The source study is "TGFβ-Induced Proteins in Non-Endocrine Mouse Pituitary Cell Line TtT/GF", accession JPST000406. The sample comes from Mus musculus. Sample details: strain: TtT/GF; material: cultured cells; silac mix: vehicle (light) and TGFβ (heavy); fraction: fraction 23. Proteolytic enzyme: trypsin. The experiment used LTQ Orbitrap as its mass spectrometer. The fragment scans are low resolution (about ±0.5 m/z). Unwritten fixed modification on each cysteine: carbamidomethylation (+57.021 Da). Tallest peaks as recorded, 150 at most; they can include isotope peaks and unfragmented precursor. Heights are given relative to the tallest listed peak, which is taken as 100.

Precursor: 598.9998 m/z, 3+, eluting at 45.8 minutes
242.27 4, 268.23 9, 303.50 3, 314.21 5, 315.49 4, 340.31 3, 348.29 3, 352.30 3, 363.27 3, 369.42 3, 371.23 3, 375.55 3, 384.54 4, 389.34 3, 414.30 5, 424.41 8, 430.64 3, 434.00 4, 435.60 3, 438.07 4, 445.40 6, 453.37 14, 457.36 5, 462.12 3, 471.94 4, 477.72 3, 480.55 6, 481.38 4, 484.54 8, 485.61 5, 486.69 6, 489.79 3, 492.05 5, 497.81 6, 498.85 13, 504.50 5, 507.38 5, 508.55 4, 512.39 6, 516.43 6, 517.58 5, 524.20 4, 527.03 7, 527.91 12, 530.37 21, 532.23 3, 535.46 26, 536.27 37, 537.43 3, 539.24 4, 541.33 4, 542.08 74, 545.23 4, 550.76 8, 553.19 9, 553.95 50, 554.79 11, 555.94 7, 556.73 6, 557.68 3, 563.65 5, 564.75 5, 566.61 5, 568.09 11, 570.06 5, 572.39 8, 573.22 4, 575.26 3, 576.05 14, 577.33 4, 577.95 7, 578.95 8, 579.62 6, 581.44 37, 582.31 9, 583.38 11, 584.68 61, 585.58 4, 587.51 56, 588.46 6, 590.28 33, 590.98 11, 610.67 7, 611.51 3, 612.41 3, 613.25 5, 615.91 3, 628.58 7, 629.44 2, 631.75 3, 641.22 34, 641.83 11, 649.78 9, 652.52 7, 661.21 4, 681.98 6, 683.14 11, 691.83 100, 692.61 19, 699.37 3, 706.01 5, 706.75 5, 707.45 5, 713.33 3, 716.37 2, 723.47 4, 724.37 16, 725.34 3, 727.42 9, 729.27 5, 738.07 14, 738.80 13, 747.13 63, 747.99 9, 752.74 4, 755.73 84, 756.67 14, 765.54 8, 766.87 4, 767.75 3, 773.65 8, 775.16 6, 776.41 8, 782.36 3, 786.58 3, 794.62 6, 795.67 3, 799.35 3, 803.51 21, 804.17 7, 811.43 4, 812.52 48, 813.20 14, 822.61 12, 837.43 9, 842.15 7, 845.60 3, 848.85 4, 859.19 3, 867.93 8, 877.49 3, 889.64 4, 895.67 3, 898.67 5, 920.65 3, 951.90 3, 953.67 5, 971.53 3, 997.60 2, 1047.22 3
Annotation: [(268.23, "b3-H2O"), (414.30, "b4"), (527.91, "y10++"), (536.27, "b10++"), (542.08, "y15+++"), (584.68, "y11++"), (641.22, "y12++"), (691.83, "y13++"), (724.37, "b7-NH3"), (755.73, "y14++"), (812.52, "y8"), (837.43, "b8-H2O")]
Match: ATIQTLLNQSHHGAGIK(+6.02) [secure, 98%]
Modified residues: a heavy SILAC label on K17 | Formula: C71[13C]6H129N25O24 | Monoisotopic mass: 1793.9844 Da | Error: -3.8 ppm | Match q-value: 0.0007 | Measured neutral mass: 1793.978 Da | Residues the ladder does not order: A1-T2, N8-Q9, H11-K17